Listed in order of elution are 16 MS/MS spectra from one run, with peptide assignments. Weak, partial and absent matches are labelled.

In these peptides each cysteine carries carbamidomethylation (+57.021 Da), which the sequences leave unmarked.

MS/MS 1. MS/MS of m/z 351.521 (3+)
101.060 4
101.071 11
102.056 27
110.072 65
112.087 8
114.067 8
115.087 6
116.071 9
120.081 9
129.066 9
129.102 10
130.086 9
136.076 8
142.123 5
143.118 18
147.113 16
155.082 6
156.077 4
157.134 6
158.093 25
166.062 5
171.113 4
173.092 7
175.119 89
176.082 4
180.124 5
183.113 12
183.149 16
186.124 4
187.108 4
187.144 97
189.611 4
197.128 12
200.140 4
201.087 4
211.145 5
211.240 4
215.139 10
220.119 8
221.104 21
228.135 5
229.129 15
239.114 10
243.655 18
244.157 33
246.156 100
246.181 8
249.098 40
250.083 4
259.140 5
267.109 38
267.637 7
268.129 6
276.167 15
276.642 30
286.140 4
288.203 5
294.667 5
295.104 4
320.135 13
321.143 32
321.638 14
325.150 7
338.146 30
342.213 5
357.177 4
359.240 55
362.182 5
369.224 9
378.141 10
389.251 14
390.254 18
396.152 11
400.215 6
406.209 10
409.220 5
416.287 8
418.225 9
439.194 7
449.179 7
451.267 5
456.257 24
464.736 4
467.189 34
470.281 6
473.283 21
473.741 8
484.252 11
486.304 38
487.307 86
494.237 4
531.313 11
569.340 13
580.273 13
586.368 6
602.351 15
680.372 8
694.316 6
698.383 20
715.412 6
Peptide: AEHELNLAR, 0.99
Ions assigned:
175.119 y1 +R
246.156 y2 +A
359.240 y3 +L
180.124 y3^2
473.283 y4 +N
586.368 y5 +L
715.412 y6 +E
201.087 b2 +AE
338.146 b3 +H
467.189 b4 +E
580.273 b5 +L
694.316 b6 +N
158.093 y1-NH3
229.129 y2-NH3
342.213 y3-NH3
456.257 y4-NH3
569.340 y5-NH3
698.383 y6-NH3
418.225 y7-NH3^2
320.135 b3-H2O
449.179 b4-H2O
173.092 a2
439.194 a4
357.177 int. ELN
378.141 int. EHE-H2O
396.152 int. EHE
494.237 int. HELN
102.056 Imm-E
110.072 Imm-H
112.087 Imm-R-NH3

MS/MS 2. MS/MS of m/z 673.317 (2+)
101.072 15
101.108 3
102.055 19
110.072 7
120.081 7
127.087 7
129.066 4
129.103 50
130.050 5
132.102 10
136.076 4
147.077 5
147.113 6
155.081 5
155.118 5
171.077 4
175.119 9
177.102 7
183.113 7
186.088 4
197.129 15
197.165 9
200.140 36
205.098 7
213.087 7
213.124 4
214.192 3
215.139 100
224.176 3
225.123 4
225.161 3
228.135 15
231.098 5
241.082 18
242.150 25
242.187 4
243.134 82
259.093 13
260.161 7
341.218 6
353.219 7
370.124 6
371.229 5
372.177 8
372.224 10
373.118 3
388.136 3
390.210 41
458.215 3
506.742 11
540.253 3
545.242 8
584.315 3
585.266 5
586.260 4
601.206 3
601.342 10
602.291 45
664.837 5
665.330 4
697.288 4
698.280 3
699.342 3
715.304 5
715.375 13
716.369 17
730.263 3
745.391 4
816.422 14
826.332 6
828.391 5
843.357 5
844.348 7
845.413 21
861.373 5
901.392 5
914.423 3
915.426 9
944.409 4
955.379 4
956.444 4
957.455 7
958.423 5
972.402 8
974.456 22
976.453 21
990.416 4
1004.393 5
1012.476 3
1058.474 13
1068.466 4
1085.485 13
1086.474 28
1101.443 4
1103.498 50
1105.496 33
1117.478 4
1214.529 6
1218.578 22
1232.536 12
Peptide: LEEEEDRGQQL, 0.99
Ions assigned:
132.102 y1 +L
260.161 y2 +Q
601.342 y5 +RGQ
716.369 y6 +D
845.413 y7 +E
974.456 y8 +E
1103.498 y9 +E
1232.536 y10 +E
243.134 b2 +LE
372.177 b3 +E
901.392 b7
1086.474 b9 +GQ
1214.529 b10 +Q
242.150 y2-H2O
584.315 y5-NH3
699.342 y6-NH3
828.391 y7-NH3
956.444 y8-H2O
1085.485 y9-H2O
225.123 b2-H2O
1068.466 b9-H2O
215.139 a2
1058.474 a9
370.124 int. EEE-H2O
388.136 int. EEE
101.072 Imm-Q
102.055 Imm-E

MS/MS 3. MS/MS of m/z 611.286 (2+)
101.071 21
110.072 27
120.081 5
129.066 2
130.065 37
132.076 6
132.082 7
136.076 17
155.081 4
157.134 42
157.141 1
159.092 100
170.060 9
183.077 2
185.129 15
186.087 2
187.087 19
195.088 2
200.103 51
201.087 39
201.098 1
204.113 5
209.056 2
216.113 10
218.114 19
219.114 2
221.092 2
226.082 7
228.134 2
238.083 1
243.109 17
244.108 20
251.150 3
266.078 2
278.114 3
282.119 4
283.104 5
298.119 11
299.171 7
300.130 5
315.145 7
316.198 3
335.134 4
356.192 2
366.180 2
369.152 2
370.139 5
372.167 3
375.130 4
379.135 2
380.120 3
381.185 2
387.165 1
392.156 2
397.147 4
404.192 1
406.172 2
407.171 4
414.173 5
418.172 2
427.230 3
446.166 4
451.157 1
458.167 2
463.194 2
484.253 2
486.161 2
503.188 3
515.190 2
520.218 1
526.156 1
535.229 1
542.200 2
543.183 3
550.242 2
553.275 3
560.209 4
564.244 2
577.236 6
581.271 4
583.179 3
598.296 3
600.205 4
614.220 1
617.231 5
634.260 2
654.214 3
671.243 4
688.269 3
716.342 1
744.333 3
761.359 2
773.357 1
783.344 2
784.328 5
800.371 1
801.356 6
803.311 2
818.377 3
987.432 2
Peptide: AINQGNYGWQA, 0.99
Ions assigned:
218.114 y2 +QA
404.192 y3 +W
185.129 b2 +AI
299.171 b3 +N
427.230 b4 +Q
484.253 b5 +G
598.296 b6 +N
761.359 b7 +Y
818.377 b8 +G
200.103 y2-H2O
201.087 y2-NH3
387.165 y3-NH3
581.271 b6-NH3
744.333 b7-NH3
800.371 b8-H2O
801.356 b8-NH3
987.432 b9-NH3
157.134 a2
300.130 int. NQG
335.134 int. GNY
356.192 int. INQ
372.167 int. GWQ
392.156 int. GNYG
407.171 int. YGW
414.173 int. NQGN
463.194 int. QGNY
535.229 int. YGWQ
101.071 Imm-Q
136.076 Imm-Y
159.092 Imm-W

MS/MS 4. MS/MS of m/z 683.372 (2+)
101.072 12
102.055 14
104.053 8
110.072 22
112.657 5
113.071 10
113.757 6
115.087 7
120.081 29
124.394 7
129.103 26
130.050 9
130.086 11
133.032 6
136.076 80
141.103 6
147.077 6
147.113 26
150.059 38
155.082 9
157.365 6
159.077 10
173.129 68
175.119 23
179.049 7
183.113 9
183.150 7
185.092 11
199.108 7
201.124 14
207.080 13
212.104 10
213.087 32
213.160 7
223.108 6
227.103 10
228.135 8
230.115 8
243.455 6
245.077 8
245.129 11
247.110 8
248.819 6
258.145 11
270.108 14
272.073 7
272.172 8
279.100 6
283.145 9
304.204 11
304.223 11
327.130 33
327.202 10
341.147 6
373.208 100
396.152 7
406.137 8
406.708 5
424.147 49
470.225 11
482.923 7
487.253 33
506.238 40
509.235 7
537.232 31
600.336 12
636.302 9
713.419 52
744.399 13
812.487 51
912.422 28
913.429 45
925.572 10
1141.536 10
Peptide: GGPDNLVLLNPEK, 0.99
Ions assigned:
147.113 y1 +K
373.208 y3 +PE
487.253 y4 +N
600.336 y5 +L
713.419 y6 +L
812.487 y7 +V
925.572 y8 +L
212.104 b3 +GGP
327.130 b4 +D
129.103 y1-H2O
130.086 y1-NH3
258.145 y2-H2O
470.225 y4-NH3
424.147 b5-NH3
537.232 b6-NH3
636.302 b7-NH3
270.108 int. GPD
327.202 int. NLV
341.147 int. NPE
102.055 Imm-E

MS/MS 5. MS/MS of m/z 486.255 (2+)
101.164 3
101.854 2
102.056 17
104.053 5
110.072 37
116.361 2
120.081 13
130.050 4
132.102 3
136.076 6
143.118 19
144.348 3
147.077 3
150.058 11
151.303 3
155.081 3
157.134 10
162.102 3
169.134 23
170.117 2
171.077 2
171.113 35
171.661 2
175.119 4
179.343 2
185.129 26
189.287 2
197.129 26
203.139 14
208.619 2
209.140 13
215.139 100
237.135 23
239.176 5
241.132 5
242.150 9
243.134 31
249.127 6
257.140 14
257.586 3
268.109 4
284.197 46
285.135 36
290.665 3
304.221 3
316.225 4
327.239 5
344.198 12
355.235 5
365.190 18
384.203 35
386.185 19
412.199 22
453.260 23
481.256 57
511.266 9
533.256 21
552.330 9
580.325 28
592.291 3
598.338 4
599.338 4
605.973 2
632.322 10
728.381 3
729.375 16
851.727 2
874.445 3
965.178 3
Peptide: IEPVFHVM, 0.99
Ions assigned:
150.058 y1 +M
249.127 y2 +V
386.185 y3 +H
533.256 y4 +F
632.322 y5 +V
729.375 y6 +P
365.190 y6^2
243.134 b2 +IE
215.139 a2
344.198 int. PVF
384.203 int. VFH
481.256 int. PVFH
580.325 int. PVFHV
102.056 Imm-E
104.053 Imm-M
110.072 Imm-H
120.081 Imm-F

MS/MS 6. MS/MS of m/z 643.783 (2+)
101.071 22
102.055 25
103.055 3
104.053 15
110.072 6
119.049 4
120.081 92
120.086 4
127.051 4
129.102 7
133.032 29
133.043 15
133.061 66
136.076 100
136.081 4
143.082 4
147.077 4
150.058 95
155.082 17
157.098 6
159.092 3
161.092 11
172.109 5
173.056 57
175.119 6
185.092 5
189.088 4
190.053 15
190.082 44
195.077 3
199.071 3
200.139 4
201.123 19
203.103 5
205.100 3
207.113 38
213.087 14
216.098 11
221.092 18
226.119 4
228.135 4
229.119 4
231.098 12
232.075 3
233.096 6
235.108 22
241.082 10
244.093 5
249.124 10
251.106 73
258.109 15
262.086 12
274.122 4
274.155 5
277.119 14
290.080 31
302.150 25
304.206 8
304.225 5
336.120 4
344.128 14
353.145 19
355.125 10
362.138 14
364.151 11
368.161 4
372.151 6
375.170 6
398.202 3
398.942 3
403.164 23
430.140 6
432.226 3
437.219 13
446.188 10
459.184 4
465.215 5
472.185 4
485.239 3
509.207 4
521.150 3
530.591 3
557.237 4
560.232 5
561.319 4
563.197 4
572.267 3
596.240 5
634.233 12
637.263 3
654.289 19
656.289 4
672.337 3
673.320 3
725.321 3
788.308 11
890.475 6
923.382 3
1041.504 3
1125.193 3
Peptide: TSQENISFETM, 0.99
Ions assigned:
150.058 y1 +M
251.106 y2 +T
189.088 b2 +TS
446.188 b4 +QE
560.232 b5 +N
673.320 b6 +I
233.096 y2-H2O
362.138 y3-H2O
509.207 y4-H2O
596.240 y5-H2O
656.289 b6-NH3
161.092 a2
364.151 int. SFE
372.151 int. QEN
459.184 int. SQEN
485.239 int. QENI
101.071 Imm-Q
102.055 Imm-E
104.053 Imm-M
120.081 Imm-F

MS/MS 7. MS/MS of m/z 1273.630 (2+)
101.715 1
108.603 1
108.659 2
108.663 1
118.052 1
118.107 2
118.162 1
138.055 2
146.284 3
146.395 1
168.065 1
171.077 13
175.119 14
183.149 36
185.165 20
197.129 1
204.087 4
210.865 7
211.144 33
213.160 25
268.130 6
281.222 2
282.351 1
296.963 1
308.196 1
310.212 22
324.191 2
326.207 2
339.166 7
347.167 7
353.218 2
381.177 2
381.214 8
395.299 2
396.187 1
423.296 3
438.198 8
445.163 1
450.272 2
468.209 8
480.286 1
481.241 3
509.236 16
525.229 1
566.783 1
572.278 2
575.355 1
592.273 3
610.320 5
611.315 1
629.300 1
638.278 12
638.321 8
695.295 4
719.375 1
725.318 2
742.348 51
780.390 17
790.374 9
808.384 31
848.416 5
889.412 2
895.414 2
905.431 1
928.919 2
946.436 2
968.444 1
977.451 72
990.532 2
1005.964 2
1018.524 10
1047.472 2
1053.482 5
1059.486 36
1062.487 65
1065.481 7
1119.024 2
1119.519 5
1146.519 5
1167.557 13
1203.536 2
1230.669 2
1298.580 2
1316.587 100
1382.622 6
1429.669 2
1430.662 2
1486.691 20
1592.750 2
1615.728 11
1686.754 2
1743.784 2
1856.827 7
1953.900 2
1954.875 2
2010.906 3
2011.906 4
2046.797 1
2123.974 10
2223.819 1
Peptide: IVPLP[Oxidation]GPP[Oxidation]GAEGLP[Oxidation]GSP[Oxidation]GFP[Oxidation]GPQGDR, 0.90
Ions assigned:
175.119 y1 +R
347.167 y3 +GD
572.278 y5 +PQ
629.300 y6 +G
742.348 y7 +P[Oxidation]
889.412 y8 +F
946.436 y9 +G
1059.486 y10 +P[Oxidation]
1146.519 y11 +S
1203.536 y12 +G
1316.587 y13 +P[Oxidation]
1429.669 y14 +L
1486.691 y15 +G
1615.728 y16 +E
1686.754 y17 +A
1743.784 y18 +G
1856.827 y19 +P[Oxidation]
928.919 y19^2
1953.900 y20 +P
977.451 y20^2
2010.906 y21 +G
1005.964 y21^2
2123.974 y22 +P[Oxidation]
1062.487 y22^2
1119.024 y23^2 +L
1167.557 y24^2 +P
213.160 b2 +IV
310.212 b3 +P
423.296 b4 +L
1230.669 b13
725.318 y7-NH3
1298.580 y13-H2O
968.444 y20-H2O^2
1053.482 y22-H2O^2
575.355 b6-H2O
185.165 a2
395.299 a4
171.077 int. P[Oxidation]G
183.149 int. PL-CO
197.129 int. VP
211.144 int. PL
268.130 int. P[Oxidation]GP
324.191 int. PLP[Oxidation]
339.166 int. PP[Oxidation]GA
381.177 int. P[Oxidation]GPP[Oxidation]
381.214 int. PLP[Oxidation]G
396.187 int. P[Oxidation]GPQ
438.198 int. P[Oxidation]GPP[Oxidation]G
468.209 int. PP[Oxidation]GAE
509.236 int. P[Oxidation]GPP[Oxidation]GA
525.229 int. PP[Oxidation]GAEG
1430.662 y14+i
2011.906 y21+i

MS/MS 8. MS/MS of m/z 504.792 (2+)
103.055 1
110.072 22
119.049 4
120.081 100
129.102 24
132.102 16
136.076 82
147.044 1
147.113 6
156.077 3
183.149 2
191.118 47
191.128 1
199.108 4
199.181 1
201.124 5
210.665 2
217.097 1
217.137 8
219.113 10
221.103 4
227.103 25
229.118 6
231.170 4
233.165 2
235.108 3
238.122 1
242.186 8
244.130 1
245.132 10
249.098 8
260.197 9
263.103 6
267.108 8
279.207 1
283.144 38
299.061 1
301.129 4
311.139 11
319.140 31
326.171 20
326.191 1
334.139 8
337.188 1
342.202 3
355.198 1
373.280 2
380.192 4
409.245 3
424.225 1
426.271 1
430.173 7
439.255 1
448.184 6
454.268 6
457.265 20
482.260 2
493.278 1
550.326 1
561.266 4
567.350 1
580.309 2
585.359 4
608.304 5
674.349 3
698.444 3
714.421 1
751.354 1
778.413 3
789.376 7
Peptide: YFLKPEVL, 0.60; or another sequence or form, 0.40
Ions assigned:
132.102 y1 +L
231.170 y2 +V
457.265 y4 +PE
585.359 y5 +K
698.444 y6 +L
311.139 b2 +YF
424.225 b3 +L
778.413 b6 +KPE
342.202 y3-H2O
439.255 y4-H2O
567.350 y5-H2O
283.144 a2
199.108 int. PE-CO
201.124 int. EV-CO
227.103 int. PE
229.118 int. EV
242.186 int. LK
326.171 int. PEV
337.188 int. KPE-H2O
355.198 int. KPE
454.268 int. KPEV
120.081 Imm-F
136.076 Imm-Y

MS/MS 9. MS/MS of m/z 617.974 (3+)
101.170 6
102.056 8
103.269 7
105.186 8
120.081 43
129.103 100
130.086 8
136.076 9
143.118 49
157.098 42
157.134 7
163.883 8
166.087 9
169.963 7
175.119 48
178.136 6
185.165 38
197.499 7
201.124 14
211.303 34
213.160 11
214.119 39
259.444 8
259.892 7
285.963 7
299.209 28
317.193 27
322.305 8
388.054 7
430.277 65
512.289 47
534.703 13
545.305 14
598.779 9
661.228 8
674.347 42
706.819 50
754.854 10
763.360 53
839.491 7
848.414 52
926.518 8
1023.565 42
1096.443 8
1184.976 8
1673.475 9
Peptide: GVGIISEGNETVEDIAAR + a sodium ion in place of a proton (+21.982 Da) (site open), 0.90
Ions assigned:
175.119 y1 +R
317.193 y3 +AA
430.277 y4 +I
545.305 y5 +D
674.347 y6 +E
598.779 y11^2
706.819 y13^2 +SE
763.360 y14^2 +I
848.414 y16^2 +GI
157.098 b2 +GV
214.119 b3 +G
754.854 y14-NH3^2
129.103 a2
201.124 int. IS
102.056 Imm-E

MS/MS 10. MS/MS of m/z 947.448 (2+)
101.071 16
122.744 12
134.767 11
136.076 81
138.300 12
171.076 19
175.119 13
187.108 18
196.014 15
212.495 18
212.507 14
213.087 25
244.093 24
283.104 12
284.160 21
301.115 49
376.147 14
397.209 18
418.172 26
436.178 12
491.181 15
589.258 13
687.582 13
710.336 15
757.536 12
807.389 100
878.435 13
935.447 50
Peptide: QDGYPDIAVGAPYDDLGK, 0.90
Ions assigned:
710.336 y6
807.389 y7 +P
935.447 y9 +GA
244.093 b2 +QD
301.115 b3 +G
187.108 y2-NH3
283.104 b3-H2O
101.071 a1
213.087 int. PD
397.209 int. PDIA
491.181 int. PYDD
136.076 Imm-Y

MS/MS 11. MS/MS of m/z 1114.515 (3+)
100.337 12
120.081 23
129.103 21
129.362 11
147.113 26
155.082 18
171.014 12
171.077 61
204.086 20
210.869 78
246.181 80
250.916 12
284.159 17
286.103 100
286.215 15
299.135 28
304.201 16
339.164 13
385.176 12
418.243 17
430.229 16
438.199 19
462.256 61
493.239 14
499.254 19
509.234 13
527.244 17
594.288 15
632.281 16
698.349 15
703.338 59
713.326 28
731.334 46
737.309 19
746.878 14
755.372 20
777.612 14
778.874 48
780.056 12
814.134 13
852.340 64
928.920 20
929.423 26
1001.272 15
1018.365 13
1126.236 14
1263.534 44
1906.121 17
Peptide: GFP[Oxidation]GDAGLP[Oxidation]GPP[Oxidation]GFLGPP[Oxidation]GPAGTP[Oxidation]GQIDCDTDVK, 0.30; or another sequence or form, 0.70
Ions assigned:
147.113 y1 +K
246.181 y2 +V
462.256 y4 +TD
737.309 y6 +CD
852.340 y7 +D
632.281 y11^2
928.920 y18^2
731.334 b8
129.103 y1-H2O
713.326 b8-H2O
703.338 a8
284.159 int. GLP[Oxidation]
286.103 int. P[Oxidation]GD
299.135 int. P[Oxidation]GQ
339.164 int. P[Oxidation]GPA
438.199 int. P[Oxidation]GPP[Oxidation]G
493.239 int. PP[Oxidation]GPAG
527.244 int. P[Oxidation]GQID
120.081 Imm-F
929.423 y18^2+i

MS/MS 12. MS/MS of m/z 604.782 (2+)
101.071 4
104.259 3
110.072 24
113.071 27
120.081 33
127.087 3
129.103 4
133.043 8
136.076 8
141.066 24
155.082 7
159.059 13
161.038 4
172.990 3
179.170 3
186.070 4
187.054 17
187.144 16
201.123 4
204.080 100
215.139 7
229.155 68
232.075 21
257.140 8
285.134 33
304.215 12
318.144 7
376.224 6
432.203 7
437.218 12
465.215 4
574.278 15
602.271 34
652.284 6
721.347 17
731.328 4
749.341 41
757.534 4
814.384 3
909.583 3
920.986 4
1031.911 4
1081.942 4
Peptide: none found

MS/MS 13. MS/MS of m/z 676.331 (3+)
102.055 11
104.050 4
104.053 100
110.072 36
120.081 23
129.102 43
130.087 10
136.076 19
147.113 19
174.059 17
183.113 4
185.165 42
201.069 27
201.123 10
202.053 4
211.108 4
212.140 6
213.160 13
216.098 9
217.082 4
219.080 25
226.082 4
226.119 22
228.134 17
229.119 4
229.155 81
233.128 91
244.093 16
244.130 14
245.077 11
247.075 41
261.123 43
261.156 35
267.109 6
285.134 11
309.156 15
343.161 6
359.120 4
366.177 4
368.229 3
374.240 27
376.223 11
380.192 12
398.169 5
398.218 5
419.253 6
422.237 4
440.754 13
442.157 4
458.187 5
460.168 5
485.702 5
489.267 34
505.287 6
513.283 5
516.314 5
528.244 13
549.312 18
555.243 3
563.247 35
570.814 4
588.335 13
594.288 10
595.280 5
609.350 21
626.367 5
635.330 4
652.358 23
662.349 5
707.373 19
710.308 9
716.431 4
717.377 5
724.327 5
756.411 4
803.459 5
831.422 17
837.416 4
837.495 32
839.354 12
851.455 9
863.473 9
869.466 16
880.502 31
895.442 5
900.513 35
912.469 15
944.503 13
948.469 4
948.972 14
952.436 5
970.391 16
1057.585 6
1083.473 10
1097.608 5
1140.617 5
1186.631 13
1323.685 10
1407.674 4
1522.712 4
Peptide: MDENTLHEILNEVDLNK, 0.99
Ions assigned:
147.113 y1 +K
261.156 y2 +N
374.240 y3 +L
489.267 y4 +D
588.335 y5 +V
717.377 y6 +E
831.422 y7 +N
944.503 y8 +L
1057.585 y9 +I
1186.631 y10 +E
1323.685 y11 +H
662.349 y11^2
948.469 y16^2
247.075 b2 +MD
970.391 b8
485.702 b8^2
1083.473 b9 +I
129.102 y1-H2O
130.087 y1-NH3
244.130 y2-NH3
219.080 a2
343.161 int. NEV
359.120 int. DEN
380.192 int. LHE
458.187 int. NEVD
460.168 int. DENT
102.055 Imm-E
104.053 Imm-M
110.072 Imm-H

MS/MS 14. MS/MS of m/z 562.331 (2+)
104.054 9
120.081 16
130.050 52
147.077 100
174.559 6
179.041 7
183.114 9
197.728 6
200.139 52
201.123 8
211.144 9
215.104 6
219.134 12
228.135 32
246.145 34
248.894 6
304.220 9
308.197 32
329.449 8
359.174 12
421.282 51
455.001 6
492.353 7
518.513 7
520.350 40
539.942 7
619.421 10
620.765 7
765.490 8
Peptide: NLMPPLLVVQ, 0.70; or another sequence or form, 0.30
Ions assigned:
147.077 y1 +Q
246.145 y2 +V
765.490 y7
228.135 b2 +NL
359.174 b3 +M
130.050 y1-NH3
200.139 a2
211.144 int. PL
308.197 int. PPL
421.282 int. PPLL
520.350 int. PPLLV
619.421 int. PPLLVV
104.054 Imm-M

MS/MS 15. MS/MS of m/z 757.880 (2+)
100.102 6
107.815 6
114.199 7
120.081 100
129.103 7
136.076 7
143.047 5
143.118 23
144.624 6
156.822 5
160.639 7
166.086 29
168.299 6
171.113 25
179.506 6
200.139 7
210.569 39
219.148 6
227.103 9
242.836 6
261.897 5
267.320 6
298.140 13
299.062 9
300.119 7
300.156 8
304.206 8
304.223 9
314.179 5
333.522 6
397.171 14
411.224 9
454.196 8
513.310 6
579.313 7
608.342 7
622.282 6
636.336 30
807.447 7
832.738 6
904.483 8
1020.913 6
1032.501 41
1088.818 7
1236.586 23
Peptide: IPEAPAGPPSDFGLF, 0.90
Ions assigned:
166.086 y1 +F
411.224 b4
579.313 b6 +PA
636.336 b7 +G
1032.501 b11
1236.586 b13 +FG
608.342 a7
143.118 int. GL-CO
171.113 int. GL
227.103 int. PE
298.140 int. PEA
300.119 int. PSD
397.171 int. PPSD
120.081 Imm-F

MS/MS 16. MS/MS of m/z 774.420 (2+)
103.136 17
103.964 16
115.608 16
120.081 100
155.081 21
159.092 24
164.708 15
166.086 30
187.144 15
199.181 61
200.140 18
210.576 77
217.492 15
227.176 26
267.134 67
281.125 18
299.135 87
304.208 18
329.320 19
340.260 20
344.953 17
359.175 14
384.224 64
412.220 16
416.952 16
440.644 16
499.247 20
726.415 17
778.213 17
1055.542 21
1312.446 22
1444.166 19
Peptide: LLLQGEADQSLLTF, 0.90
Ions assigned:
166.086 y1 +F
267.134 y2 +T
227.176 b2 +LL
340.260 b3 +L
1055.542 b10
199.181 a2
120.081 Imm-F

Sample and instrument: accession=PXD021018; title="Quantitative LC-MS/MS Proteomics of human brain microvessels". In terms of species, the sample is from Homo sapiens. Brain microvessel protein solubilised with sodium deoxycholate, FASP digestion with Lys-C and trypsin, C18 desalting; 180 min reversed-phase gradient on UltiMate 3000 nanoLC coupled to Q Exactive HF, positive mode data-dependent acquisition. Sample details: material: brain microvessels; extract: tryptic peptides (FASP). The digest was prepared with trypsin. Measured on Q Exactive HF (HCD).